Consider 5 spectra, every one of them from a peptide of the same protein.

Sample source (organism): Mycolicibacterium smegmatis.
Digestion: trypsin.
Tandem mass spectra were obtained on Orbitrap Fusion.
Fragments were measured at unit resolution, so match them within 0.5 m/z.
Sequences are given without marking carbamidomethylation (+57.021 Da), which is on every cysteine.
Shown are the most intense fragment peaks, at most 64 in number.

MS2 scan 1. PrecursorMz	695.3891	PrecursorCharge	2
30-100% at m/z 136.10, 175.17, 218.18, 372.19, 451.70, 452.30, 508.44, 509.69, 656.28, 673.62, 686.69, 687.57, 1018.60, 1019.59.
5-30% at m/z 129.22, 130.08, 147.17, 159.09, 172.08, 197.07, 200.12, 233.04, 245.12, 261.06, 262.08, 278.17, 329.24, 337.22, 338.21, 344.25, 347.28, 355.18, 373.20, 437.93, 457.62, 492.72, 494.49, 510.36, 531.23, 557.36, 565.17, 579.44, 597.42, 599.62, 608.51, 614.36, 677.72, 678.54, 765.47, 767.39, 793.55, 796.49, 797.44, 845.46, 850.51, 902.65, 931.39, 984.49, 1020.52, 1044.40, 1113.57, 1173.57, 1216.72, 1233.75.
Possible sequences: {"GTGRPAGPAHLISR": "confident, 99%"}
Fragment annotation:
| m/z | ion |
|---|---|
| 159.09 | b2 |
| 175.17 | y1 |
| 245.12 | y2-NH3 |
| 344.25 | a4 |
| 355.18 | b4-NH3 |
| 372.19 | b4 |
| 373.20 | b4 iso1 |
| 451.70 | b10²⁺ |
| 508.44 | b11²⁺ |
| 509.69 | y10²⁺ |
| 597.42 | b7 |
| 608.51 | b13²⁺ or y5-NH3 |
| 686.69 | prec-H2O²⁺ |
| 765.47 | b9 |
| 793.55 | y7 |
| 850.51 | y8 |
| 902.65 | b10 |
| 1018.60 | y10 |
| 1019.59 | y10 iso1 |

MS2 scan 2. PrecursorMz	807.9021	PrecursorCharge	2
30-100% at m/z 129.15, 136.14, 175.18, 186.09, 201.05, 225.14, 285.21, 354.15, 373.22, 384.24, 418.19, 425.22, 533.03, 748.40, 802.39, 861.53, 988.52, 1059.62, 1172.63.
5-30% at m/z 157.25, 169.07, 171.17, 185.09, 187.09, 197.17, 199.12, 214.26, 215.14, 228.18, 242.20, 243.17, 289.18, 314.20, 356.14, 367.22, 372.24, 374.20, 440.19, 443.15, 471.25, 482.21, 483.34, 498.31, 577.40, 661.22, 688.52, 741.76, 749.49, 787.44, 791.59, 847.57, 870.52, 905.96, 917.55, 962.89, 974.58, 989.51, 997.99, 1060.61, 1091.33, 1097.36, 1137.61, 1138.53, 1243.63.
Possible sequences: {"ELEALAADNVTDPTR": "confident, 99%"}
Fragment annotation:
| m/z | ion |
|---|---|
| 157.25 | y1-H2O |
| 175.18 | y1 |
| 215.14 | a2 |
| 225.14 | b2-H2O |
| 243.17 | b2 |
| 354.15 | b3-H2O |
| 356.14 | y3-NH3 |
| 372.24 | b3 |
| 373.22 | y3 |
| 374.20 | y3 iso1 |
| 425.22 | b4-H2O |
| 443.15 | b4 |
| 471.25 | y4-NH3 |
| 688.52 | y6 |
| 802.39 | y7 |
| 917.55 | y8 |
| 988.52 | y9 |
| 989.51 | y9 iso1 |
| 1059.62 | y10 |
| 1060.61 | y10 iso1 |
| 1172.63 | y11 |
| 1243.63 | y12 |

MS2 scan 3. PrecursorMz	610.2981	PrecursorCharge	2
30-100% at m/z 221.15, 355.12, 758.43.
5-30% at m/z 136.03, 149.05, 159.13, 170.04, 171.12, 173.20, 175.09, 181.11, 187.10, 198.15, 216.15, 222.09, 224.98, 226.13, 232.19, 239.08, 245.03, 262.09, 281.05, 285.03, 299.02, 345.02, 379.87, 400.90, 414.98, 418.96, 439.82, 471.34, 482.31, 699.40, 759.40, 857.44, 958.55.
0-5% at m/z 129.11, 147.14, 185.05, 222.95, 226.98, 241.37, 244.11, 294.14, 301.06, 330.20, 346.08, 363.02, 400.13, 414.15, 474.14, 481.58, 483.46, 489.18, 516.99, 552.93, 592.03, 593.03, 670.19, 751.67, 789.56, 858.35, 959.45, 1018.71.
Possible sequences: {"NM[Oxidation]TVFEHLGR": "confident, 99%"}
Fragment annotation:
| m/z | ion |
|---|---|
| 175.09 | y1 |
| 232.19 | y2 |
| 244.11 | b2-H2O |
| 245.03 | b2-NH3 |
| 262.09 | b2 |
| 345.02 | b3-H2O |
| 379.87 | y6²⁺ |
| 482.31 | y4 |
| 483.46 | y4 iso1 |
| 758.43 | y6 |
| 759.40 | y6 iso1 |
| 857.44 | y7 |
| 958.55 | y8 |
| 959.45 | y8 iso1 |

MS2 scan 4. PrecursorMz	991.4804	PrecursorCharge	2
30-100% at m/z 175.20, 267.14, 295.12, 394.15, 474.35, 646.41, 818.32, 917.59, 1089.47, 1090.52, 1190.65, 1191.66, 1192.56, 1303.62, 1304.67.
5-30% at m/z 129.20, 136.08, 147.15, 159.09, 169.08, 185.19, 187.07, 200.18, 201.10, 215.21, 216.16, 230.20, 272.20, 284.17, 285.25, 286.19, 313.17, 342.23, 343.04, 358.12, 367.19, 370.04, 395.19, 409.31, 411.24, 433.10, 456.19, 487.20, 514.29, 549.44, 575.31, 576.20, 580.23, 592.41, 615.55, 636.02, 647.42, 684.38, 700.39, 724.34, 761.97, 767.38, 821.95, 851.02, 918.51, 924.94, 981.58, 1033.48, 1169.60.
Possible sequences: {"M[Oxidation]FVDGLITGDVGDATLGER": "confident, 99%"}
Fragment annotation:
| m/z | ion |
|---|---|
| 175.20 | y1 |
| 267.14 | a2 |
| 286.19 | y2-H2O |
| 295.12 | b2 |
| 394.15 | b3 |
| 456.19 | y4-H2O |
| 474.35 | y4 |
| 575.31 | y5 |
| 646.41 | y6 |
| 818.32 | y8 |
| 917.59 | y9 |
| 918.51 | y9 iso1 |
| 1089.47 | y11 |
| 1090.52 | y11 iso1 |
| 1190.65 | y12 |
| 1191.66 | y12 iso1 |
| 1303.62 | y13 |
| 1304.67 | y13 iso1 |

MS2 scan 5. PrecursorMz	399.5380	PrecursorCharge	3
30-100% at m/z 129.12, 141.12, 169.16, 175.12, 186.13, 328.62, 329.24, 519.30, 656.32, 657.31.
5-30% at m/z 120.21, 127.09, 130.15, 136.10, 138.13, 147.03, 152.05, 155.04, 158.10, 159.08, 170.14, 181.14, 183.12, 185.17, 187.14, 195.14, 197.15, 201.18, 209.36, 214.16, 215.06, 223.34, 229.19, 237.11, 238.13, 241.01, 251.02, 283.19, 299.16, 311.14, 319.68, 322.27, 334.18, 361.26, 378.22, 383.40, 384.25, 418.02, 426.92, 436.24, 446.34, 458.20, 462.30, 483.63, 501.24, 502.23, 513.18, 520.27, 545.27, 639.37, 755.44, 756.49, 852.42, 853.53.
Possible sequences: {"NVMPVHGTWR": "confident, 99%"}
Fragment annotation:
| m/z | ion |
|---|---|
| 158.10 | y1-NH3 |
| 159.08 | imm(W) |
| 175.12 | y1 |
| 186.13 | a2 |
| 197.15 | b2-NH3 |
| 214.16 | b2 |
| 328.62 | y5²⁺ or y8³⁺ |
| 361.26 | y2 |
| 378.22 | y6²⁺ |
| 426.92 | y7²⁺ |
| 462.30 | y3 |
| 501.24 | y4-H2O |
| 519.30 | y4 |
| 520.27 | y4 iso1 |
| 656.32 | y5 |
| 657.31 | y5 iso1 |
| 755.44 | y6 |
| 756.49 | y6 iso1 |
| 852.42 | y7 |
| 853.53 | y7 iso1 |

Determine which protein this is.
Ribonuclease J (rnj, A0QVT2).

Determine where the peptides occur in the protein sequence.
NMTVFEHLGR (30-39), NVMPVHGTWR (392-401), MFVDGLITGDVGDATLGER (447-465), GTGRPAGPAHLISR (482-495), ELEALAADNVTDPTR (514-528).

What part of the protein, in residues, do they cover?
That is 68 of 558 residues, so 12%.